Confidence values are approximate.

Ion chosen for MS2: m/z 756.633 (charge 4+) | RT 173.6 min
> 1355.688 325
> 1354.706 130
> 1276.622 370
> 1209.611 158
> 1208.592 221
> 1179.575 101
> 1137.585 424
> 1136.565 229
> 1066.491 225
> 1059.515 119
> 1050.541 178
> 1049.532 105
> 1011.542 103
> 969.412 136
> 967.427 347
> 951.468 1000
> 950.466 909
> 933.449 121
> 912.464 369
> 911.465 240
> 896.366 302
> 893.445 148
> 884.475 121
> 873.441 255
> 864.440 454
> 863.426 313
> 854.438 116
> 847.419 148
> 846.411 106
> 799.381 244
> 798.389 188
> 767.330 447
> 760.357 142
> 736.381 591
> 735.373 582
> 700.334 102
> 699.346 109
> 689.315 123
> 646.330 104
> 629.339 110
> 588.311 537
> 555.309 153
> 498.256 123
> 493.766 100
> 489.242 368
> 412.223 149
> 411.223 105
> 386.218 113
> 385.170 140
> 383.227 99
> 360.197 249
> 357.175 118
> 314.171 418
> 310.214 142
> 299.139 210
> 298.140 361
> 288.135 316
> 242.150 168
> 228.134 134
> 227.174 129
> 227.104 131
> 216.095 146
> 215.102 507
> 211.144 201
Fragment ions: b2 at 215.10; int. IGA at 242.15; int. PLV at 310.21; b3 at 314.17; int. LGAD at 357.18; int. TAPL at 383.23; b6 at 555.31; y6 at 767.33; y7 at 896.37; y8 at 967.43; y9 at 1066.49; y10 at 1179.58; y11 at 1276.62; y26++ at 1355.69
Top hit: DVVIGALLGADEFGFATAPLVAEGC[Carbamidomethyl]IMMR - 90%
Calculated monoisotopic mass: 3022.4966 Da; Explained intensity: 24%; Bond coverage: 9 of 28; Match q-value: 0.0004; Source protein: Glutamate synthase [NADPH] large chain (gltB, Q1LI91); Position in protein: 1197-1225; Organism: Cupriavidus metallidurans; Observed mass: 3022.503 Da; Order not fixed by the main ion series: D1-V2, I4-A6, L7-A18, G24-R29

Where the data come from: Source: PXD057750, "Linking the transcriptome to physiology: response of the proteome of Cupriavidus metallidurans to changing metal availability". Species sampled: Cupriavidus metallidurans CH34. Sample conditions: medium: Tris-buffered mineral salt medium with sodium gluconate. The protein sample was treated with trypsin for digestion. MS2 spectra: HCD, acquired on Orbitrap Exploris 480.